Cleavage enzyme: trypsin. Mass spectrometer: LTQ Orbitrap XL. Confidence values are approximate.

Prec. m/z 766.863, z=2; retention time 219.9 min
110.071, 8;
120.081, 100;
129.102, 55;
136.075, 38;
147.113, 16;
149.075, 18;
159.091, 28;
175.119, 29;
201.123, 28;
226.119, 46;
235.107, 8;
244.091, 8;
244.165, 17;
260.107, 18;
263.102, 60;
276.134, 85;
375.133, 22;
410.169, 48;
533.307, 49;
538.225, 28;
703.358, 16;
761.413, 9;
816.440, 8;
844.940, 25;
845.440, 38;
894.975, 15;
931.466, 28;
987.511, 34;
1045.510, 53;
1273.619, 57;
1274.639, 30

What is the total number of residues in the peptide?
The peptide is 12 residues long.

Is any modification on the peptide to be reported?
No, there is none to report.

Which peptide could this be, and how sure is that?
MQDLNDLFYFAR
Confidence in the match: 0.99

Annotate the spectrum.
175.119 is y1; 703.358 is y5; 816.440 is y6; 931.466 is y7; 1045.510 is y8; 1273.619 is y10; 260.107 is b2; 375.133 is b3; 120.081 is Imm-F; 136.075 is Imm-Y